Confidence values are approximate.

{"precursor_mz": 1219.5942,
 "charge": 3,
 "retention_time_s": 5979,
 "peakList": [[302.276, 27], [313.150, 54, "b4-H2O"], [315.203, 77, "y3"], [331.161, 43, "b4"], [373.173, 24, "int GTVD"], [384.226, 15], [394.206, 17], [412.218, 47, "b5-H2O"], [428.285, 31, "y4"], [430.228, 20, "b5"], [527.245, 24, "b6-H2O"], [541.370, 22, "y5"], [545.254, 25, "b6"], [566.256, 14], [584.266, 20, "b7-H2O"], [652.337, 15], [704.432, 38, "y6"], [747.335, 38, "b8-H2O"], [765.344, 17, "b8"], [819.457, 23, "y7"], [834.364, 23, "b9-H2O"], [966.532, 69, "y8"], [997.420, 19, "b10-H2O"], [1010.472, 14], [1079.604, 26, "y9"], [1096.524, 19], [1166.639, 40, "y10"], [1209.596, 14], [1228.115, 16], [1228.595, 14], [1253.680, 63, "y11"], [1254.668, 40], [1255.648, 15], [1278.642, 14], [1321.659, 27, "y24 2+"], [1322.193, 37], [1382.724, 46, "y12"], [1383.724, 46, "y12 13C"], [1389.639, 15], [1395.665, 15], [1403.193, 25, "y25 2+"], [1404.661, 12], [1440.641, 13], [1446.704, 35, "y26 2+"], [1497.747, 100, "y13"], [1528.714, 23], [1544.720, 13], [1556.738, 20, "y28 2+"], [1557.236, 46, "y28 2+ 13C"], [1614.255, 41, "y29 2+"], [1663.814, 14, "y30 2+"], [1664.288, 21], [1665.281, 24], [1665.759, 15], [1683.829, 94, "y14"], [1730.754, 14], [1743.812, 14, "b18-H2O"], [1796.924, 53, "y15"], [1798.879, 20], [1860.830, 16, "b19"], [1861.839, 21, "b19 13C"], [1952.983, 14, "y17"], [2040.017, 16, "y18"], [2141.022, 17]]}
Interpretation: TAGTVDGYSYSTANKTSGVLWDESSLFDYLLAPK, 99%
Monoisotopic mass: 3655.7570 Da | Precursor error: +1.0 ppm | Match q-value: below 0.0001 | Protein: Cytochrome c (CYC, D7FT78) | Residues: 39-72 | Measured neutral mass: 3655.761 Da

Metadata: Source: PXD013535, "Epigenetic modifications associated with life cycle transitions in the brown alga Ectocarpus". The sample was sourced from Ectocarpus siliculosus. The sample: strain: Ec32; material: histones from isolated nuclei; extract: acid-extracted histones, SDS-PAGE gel band, protease digest. Digestion of the proteins employed trypsin. Recorded with HCD fragmentation (instrument: Q Exactive HF-X).